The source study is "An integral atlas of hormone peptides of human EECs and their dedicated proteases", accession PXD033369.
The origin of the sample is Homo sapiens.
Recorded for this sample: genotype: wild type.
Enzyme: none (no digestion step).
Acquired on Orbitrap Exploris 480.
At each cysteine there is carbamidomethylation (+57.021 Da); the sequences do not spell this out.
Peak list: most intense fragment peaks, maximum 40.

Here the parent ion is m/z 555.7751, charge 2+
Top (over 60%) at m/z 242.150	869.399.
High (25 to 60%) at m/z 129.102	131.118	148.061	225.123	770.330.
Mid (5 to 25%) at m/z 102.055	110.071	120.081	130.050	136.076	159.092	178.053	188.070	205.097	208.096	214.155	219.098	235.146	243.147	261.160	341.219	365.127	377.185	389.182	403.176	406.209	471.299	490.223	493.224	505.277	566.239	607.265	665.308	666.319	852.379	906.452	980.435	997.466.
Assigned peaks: 205.097 -> y1 +W, 365.127 -> y2 +C, 493.224 -> y3 +K, 607.265 -> y4 +N, 770.330 -> y5 +Y, 869.399 -> y6 +V, 997.466 -> y7 +Q, 242.150 -> b2 +LQ, 341.219 -> b3 +V, 906.452 -> b7, 852.379 -> y6-17, 980.435 -> y7-17, 225.123 -> b2-17, 214.155 -> a2, 243.147 -> internal NK, 377.185 -> internal VYN, 403.176 -> internal NKC, 406.209 -> internal YNK, 505.277 -> internal VYNK, 566.239 -> internal YNKC, 136.076 -> Imm-Y, 159.092 -> Imm-W
Peptide: LQVYNKCW
Confidence: confident
Mods: only the fixed ones
Molecular formula: C51H75N13O13S
Theoretical neutral mass: 1109.5328 Da
Error: +2.6 ppm
Bonds covered: 7 of 7
Protein match: CD59 glycoprotein (CD59, P13987)
Protein positions: 58-65
Taxon: Homo sapiens
Residues whose order the peaks leave open: none